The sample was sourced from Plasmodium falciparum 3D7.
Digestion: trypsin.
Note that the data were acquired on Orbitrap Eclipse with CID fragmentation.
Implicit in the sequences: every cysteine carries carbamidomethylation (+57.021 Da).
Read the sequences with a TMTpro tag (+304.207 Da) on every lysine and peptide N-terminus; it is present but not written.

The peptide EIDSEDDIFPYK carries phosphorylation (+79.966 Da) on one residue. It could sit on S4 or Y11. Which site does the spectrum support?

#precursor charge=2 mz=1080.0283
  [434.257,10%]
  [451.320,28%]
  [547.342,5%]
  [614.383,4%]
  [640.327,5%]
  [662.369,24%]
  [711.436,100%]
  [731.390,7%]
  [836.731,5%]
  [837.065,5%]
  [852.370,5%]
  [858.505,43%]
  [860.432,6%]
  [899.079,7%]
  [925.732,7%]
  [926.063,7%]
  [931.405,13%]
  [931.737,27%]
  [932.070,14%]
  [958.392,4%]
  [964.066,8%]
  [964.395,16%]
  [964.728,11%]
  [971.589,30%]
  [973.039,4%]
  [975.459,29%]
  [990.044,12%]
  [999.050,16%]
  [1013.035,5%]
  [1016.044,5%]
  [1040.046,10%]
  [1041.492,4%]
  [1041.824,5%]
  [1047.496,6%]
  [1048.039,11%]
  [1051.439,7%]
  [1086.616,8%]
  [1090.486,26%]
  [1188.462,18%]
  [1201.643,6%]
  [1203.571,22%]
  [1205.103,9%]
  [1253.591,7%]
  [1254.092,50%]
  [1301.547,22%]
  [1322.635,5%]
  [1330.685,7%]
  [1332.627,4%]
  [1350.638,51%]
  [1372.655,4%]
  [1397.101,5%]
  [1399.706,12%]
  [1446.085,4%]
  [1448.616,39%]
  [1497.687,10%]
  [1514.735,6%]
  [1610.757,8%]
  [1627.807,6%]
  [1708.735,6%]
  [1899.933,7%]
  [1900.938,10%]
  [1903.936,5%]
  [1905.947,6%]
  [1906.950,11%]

Ion(s) y3 at 711.436, y4 at 858.505 and b9 at 1448.616: match for S4, no match for Y11. The modified residue is S4: EIDS[+79.9663]EDDIFPYK.

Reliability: 0.99
Peaks accounted for: 451.320 -> y1; 614.383 -> y2; 711.436 -> y3; 858.505 -> y4; 971.589 -> y5; 1086.616 -> y6; 1201.643 -> y7; 1330.685 -> y8; 1497.687 -> y9; 434.257 -> b1; 547.342 -> b2; 662.369 -> b3; 1188.462 -> b7; 1301.547 -> b8; 1448.616 -> b9; 1708.735 -> b11; 1399.706 -> y9-H3PO4; 1514.735 -> y10-H3PO4; 1627.807 -> y11-H3PO4; 731.390 -> b4-H3PO4; 860.432 -> b5-H3PO4; 975.459 -> b6-H3PO4; 1090.486 -> b7-H3PO4; 1203.571 -> b8-H3PO4; 1350.638 -> b9-H3PO4; 1610.757 -> b11-H3PO4